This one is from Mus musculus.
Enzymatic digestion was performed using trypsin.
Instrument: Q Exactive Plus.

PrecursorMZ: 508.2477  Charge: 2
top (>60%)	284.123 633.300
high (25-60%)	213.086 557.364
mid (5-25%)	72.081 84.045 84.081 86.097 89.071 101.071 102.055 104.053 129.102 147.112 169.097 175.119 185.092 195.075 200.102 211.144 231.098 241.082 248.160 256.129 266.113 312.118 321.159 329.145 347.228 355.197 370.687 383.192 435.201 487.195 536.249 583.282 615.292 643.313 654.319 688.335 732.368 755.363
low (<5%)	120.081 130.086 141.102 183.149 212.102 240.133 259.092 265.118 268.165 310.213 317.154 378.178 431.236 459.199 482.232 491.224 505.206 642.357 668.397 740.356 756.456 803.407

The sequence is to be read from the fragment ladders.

Precursor record: m/z 508.2477 | charge 2+ | neutral mass 1014.481 Da.

y-ion ladder, read starting at the C-terminus, from H2O plus a proton (19.018):
y1 147.112: +128.094 = K
y 321.159: +174.047 = perhaps S + S
y 378.178: +57.019 = G
y 435.201: +57.023 = G
y 536.249: +101.048 = T
y 633.300: +97.051 = P
y 732.368: +99.068 = V
y 803.407: +71.039 = A
From the last y ion to the whole peptide (MH+): 212.08 = a gap that fits D + P (order open)

b fragments, read from the N-terminus, starting with one proton (1.007):
b2 213.086: +212.079 = a gap that fits D + P (order open)
b3 284.123: +71.037 = A
b4 383.192: +99.069 = V

Putting the steps together: {212.079}AVPTGG{174.047}K. This is not a full sequence.

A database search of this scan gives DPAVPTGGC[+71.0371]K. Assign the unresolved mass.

212.079: DP, 212.080 by calculation
174.047: C[+71.0371], 174.046 by calculation
Its calculated mass is 1014.480 Da, and the precursor gives 1014.481.

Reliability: high, 90%
Ions assigned: 147.112 = y1 +K, 321.159 = y2 +C[+71.0371], 378.178 = y3 +G, 435.201 = y4 +G, 536.249 = y5 +T, 633.300 = y6 +P, 317.154 = y6^2, 732.368 = y7 +V, 803.407 = y8 +A, 213.086 = b2 +DP, 284.123 = b3 +A, 383.192 = b4 +V, 129.102 = y1-H2O, 130.086 = y1-NH3, 615.292 = y6-H2O, 195.075 = b2-H2O, 266.113 = b3-H2O, 185.092 = a2, 256.129 = a3, 355.197 = a4, 141.102 = int. PA-CO, 169.097 = int. PA, 268.165 = int. PAV, 487.195 = int. PTGGC[+71.0371], 72.081 = immonium V, 84.081 = immonium K-NH3